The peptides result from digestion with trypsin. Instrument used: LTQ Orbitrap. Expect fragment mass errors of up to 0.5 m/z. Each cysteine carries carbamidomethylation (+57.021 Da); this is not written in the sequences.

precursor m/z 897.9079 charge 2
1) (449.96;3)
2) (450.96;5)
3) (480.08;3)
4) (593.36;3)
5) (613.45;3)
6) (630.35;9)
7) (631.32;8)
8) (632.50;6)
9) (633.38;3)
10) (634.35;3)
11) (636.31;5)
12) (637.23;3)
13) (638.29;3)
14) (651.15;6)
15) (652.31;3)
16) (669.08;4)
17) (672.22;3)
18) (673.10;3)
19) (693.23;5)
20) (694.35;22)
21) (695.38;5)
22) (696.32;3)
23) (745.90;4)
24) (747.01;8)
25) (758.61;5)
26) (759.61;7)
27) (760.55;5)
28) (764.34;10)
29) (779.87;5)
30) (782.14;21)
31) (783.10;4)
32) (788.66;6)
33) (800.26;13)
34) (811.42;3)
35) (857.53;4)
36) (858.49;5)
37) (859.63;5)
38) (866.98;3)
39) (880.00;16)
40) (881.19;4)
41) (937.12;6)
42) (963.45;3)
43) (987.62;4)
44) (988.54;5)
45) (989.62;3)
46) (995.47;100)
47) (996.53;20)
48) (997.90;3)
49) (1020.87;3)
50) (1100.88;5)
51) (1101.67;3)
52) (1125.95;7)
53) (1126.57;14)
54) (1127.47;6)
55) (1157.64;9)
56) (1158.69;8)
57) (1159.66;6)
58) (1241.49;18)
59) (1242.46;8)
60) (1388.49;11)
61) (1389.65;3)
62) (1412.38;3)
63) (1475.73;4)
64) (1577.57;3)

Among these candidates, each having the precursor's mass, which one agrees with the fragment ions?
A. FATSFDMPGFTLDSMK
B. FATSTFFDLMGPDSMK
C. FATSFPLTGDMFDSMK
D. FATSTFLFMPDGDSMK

Choice A (FATSFDMPGFTLDSMK). Matched b and y ions per candidate: 13 for A, 6 for B, 9 for C and 7 for D.

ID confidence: 99%
Matched peaks:
480.08,y4
593.36,y5
651.15,b6-H2O
652.31,b6-H2O iso1
694.35,y6
695.38,y6 iso1
782.14,b7-H2O
783.10,b7-H2O iso1
800.26,b7
995.47,y9
996.53,y9 iso1
1126.57,y10
1127.47,y10 iso1
1241.49,y11
1242.46,y11 iso1
1388.49,y12
1389.65,y12 iso1
1475.73,y13